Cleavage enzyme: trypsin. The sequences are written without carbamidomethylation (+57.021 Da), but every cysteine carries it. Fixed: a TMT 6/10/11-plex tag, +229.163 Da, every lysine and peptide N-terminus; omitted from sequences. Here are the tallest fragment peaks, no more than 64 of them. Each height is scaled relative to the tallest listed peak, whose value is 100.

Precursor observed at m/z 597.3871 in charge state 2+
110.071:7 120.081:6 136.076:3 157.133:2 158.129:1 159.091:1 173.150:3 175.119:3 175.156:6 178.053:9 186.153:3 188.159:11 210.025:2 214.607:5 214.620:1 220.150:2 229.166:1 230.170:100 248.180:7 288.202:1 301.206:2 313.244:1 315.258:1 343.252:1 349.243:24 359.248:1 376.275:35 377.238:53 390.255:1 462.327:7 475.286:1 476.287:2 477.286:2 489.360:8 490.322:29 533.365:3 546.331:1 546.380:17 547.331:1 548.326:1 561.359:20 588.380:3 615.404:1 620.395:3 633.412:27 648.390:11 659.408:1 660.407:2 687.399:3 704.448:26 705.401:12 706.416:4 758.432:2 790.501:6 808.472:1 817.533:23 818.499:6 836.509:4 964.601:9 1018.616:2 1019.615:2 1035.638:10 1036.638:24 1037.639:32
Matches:
1. FLASGLK: 0.99
Modifications: only the fixed ones; Calculated mass: 1192.7585 Da; Error: +0.9 ppm; Explained intensity: 69%; Bond coverage: 6 of 6; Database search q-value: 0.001; Measured neutral mass: 1192.760 Da
Fragment matches: 120.081 [imm F], 230.170 [whole tag], 349.243 [a1], 359.248 [y1-NH3], 376.275 [y1], 377.238 [b1], 462.327 [a2], 489.360 [y2], 490.322 [b2], 533.365 [a3], 546.380 [y3], 561.359 [b3], 588.380 [p-H2O++], 615.404 [y4-H2O], 620.395 [a4], 633.412 [y4], 648.390 [b4], 687.399 [b5-H2O], 704.448 [y5], 790.501 [a6], 817.533 [y6], 818.499 [b6]